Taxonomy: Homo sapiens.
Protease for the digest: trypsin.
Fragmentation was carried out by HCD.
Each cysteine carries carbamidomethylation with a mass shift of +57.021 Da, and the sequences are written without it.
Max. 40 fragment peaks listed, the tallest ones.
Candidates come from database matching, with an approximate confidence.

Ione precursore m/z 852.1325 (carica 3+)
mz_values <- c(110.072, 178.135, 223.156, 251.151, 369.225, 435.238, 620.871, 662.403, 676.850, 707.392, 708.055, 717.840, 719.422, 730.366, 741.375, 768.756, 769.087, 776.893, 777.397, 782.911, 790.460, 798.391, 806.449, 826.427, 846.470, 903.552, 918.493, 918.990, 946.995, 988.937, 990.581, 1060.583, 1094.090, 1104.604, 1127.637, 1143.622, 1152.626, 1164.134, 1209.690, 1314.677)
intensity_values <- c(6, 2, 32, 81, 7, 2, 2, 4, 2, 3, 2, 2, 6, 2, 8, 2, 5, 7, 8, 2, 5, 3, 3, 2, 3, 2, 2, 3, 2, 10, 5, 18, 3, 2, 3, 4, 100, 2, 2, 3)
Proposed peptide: HLPSPPLTQEVDLHSIAGPPVPPR (high, 90%)
Molecular formula: C116H184N32O33 | Precursor mass error: +2.1 ppm | Bonds covered: 11 of 23 | Source protein: Son of sevenless homolog 1 (SOS1, Q07889) | Position in protein: 1272-1295 | Neutral mass: 2553.376 Da
Assigned peaks: [(110.072, "imm(H)"), (223.156, "a_2"), (251.151, "b_2"), (369.225, "y_3"), (435.238, "b_4"), (620.871, "y_12 2+"), (662.403, "y_6"), (719.422, "y_7"), (768.756, "y_22 3+"), (769.087, "y_22 3+ isotope"), (782.911, "b_14 2+"), (790.460, "y_8"), (806.449, "y_23 3+"), (826.427, "b_15 2+"), (846.470, "precursor-NH3 3+"), (903.552, "y_9"), (918.493, "b_17 2+"), (918.990, "b_17 2+ isotope"), (946.995, "b_18 2+"), (990.581, "y_10"), (1060.583, "y_20 2+"), (1127.637, "y_11"), (1143.622, "y_22-H2O 2+"), (1152.626, "y_22 2+"), (1314.677, "b_12")]